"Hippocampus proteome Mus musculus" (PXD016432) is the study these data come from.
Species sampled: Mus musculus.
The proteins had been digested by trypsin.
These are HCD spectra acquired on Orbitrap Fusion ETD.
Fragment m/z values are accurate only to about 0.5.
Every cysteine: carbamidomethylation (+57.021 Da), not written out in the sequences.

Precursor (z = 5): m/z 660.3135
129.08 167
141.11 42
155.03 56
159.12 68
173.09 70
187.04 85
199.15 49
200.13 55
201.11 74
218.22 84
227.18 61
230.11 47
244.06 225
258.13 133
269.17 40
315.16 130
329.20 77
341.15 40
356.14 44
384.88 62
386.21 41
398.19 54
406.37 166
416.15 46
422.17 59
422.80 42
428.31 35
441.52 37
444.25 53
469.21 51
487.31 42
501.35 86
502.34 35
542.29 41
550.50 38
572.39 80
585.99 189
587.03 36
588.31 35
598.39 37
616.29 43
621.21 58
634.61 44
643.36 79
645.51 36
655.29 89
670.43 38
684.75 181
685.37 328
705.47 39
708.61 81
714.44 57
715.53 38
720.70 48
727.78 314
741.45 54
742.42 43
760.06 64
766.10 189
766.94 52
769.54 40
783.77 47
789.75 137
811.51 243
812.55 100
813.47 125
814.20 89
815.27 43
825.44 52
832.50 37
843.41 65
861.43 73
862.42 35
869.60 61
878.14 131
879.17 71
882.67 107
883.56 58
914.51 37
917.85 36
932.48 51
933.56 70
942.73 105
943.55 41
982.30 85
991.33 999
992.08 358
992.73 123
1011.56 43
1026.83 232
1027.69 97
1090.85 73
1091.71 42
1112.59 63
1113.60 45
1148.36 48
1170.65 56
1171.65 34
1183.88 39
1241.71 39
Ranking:
1) AGEASAESTGAADGAAPEEGEAKKTEAPAAAGPEAK - confident
Share of listed intensity explained: 54%; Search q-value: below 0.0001; Protein's organism: Mus musculus; Precursor neutral mass: 3296.531 Da; Order not shown by the fragments: A1-G2, A4-S5, S8-G10, E19-K24, P33-E34, A35-K36
Assigned peaks: 129.08 b2 | 218.22 y2 | 258.13 b3 | 398.19 b5-H2O | 406.37 y9^2 | 416.15 b5 | 444.25 y4 | 487.31 b6 | 501.35 y5 | 502.34 y5 isotope | 572.39 y6 | 585.99 y18^3 | 616.29 b7 | 643.36 y7 | 684.75 y21^3 or y14^2 | 708.61 y22^3 | 714.44 y8 | 727.78 y23^3 | 766.10 y24^3 | 789.75 y25^3 | 811.51 y9 | 812.55 y9 isotope | 813.47 y17^2 or y26^3 | 843.41 b10-H2O | 861.43 b10 | 862.42 b10 isotope | 878.14 y18^2 | 882.67 y10 | 883.56 y10 isotope | 932.48 b11 | 942.73 y19^2 | 982.30 y20-H2O^2 | 991.33 y20^2 | 1011.56 y11 | 1026.83 y21^2 | 1112.59 y12 | 1113.60 y12 isotope